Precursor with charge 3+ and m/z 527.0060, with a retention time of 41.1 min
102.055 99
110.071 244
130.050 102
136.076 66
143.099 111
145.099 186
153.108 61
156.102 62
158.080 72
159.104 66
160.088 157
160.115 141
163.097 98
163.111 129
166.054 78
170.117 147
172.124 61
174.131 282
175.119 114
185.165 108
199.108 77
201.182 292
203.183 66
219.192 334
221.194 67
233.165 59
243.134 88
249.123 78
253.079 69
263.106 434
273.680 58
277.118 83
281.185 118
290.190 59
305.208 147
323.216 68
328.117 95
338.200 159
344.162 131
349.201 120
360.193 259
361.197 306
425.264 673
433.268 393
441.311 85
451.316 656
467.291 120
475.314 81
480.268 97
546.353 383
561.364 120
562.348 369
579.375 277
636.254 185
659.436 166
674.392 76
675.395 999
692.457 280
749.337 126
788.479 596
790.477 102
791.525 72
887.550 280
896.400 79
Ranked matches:
1) [iTRAQ8plex]-QLEIVIQK[iTRAQ8plex], 99%
Molecular formula: C58[13C]14H127N17[15N]2O19
Theoretical neutral mass: 1577.9966 Da
Intensity explained: 39%
Protein match: Large ribosomal subunit protein P2 (C7M84_025262, A0A3R7PC66)
Species: Penaeus vannamei
Residues whose order the peaks leave open: none
Fragment ions:
102.055,imm E
290.190,y2++
433.268,b1+
451.316,y1+
546.353,b2+
561.364,y2-H2O+
562.348,y2-NH3+
579.375,y2+
675.395,b3+
692.457,y3+
788.479,b4+
791.525,y4+
887.550,b5+

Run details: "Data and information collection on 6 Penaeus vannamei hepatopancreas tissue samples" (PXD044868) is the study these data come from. Organism: Penaeus vannamei. The sample: material: hepatopancreas; treatment: white spot syndrome virus infection; time: 12 h post infection. Protease: trypsin. MS instrument: Q Exactive HF.